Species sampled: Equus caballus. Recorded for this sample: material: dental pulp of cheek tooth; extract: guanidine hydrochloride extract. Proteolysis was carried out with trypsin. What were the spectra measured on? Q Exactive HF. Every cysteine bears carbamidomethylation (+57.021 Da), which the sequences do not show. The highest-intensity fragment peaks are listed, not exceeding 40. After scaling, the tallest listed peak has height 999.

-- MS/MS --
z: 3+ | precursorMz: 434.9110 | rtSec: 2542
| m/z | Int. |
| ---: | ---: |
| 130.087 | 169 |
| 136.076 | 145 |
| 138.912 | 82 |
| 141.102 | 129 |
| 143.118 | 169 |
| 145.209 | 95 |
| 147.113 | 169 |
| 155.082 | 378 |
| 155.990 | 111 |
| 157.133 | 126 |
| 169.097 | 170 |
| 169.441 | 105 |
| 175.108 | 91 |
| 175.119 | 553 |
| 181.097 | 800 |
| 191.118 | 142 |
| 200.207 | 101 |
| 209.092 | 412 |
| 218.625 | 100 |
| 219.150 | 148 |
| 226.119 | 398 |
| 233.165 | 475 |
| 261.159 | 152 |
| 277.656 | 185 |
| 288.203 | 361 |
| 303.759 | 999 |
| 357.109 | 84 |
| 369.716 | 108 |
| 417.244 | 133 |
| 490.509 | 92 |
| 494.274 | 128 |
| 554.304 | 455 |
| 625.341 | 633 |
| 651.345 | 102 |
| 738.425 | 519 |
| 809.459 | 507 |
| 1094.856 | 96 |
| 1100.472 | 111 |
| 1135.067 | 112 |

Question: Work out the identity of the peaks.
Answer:
175.12 y1
209.09 b2-H2O
226.12 internal GPA
277.66 y4++
288.20 y2
369.72 y6++
417.24 y3
554.30 y4
625.34 y5
738.43 y6
809.46 y7

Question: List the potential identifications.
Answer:
1) EPLGPALAHEIR (99%)

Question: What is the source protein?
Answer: Methanethiol oxidase (SELENBP1, F7CI32), residues 564 to 575.

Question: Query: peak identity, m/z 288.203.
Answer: The peak at m/z 288.203 is assigned to y2, which represents the last 2 residues (IR), charge 1+.

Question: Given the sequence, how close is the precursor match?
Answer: We calculate m/z 434.9103, so the error is +1.5 ppm.

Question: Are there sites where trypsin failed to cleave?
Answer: Missed cleavages: none.